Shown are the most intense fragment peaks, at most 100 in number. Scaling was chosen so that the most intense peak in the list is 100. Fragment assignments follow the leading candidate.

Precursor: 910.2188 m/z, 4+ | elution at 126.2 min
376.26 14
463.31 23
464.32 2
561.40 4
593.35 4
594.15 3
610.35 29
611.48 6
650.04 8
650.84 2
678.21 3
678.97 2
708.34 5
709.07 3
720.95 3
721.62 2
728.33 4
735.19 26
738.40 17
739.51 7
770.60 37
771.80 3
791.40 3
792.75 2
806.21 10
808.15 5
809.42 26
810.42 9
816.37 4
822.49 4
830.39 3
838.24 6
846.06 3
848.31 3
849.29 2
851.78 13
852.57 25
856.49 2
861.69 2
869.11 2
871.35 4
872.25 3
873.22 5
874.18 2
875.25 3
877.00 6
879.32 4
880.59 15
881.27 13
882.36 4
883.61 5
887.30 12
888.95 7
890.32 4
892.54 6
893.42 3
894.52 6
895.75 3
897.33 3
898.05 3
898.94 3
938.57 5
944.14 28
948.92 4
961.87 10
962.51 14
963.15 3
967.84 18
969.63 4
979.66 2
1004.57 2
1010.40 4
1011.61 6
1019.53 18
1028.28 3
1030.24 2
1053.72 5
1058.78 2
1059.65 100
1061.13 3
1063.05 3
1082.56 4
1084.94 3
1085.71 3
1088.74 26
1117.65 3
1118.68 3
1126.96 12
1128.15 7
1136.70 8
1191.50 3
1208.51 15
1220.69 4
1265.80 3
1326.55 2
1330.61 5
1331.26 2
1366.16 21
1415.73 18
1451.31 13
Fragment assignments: y1 +K[TMT6plex] at 376.26, y2 +S at 463.31, y3 +F at 610.35, y4 +Q at 738.40, y5 +A at 809.42, b6 at 894.52, b11++ at 735.19, b12++ +A at 770.60, b14++ +YG at 880.59, b15++ +Y at 961.87, b16++ +N at 1019.53, b18++ +SQ at 1126.96, b19++ +Y at 1208.51, b22++ +DEA at 1366.16, y5-H2O at 791.40, y2 isotope at 464.32, y3 isotope at 611.48, y5 isotope at 810.42
Potential peptides:
1) [TMT6plex]-LLAETHYQLGLAYGYNSQYDEAVAQFSK[TMT6plex] (prob. 99%)
Error: -1.2 ppm | Share of listed intensity explained: 34% | Cleavages seen: 14 of 27 | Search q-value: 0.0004 | Protein match: Nuclear autoantigenic sperm protein (NASP, P49321) | Stretches of unproven order: L1-H6, Y7-L11, Y13-G14, S17-Q18, D20-A22

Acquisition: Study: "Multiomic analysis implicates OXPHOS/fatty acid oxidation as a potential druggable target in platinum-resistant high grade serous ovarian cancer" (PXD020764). Sample: Homo sapiens. The sample: material: cells; health: high grade serous ovarian cancer; extract: acetyl-lysine peptide enrichment (acetylome); multiplexed conditions: cell line pairs (platinum-sensitive and resistant), carboplatin 8 h, 24 h or vehicle, plus bridge channel. Digestion was done with trypsin. Instrument: Orbitrap Fusion, CID. Fragment tolerance: 0.5 m/z.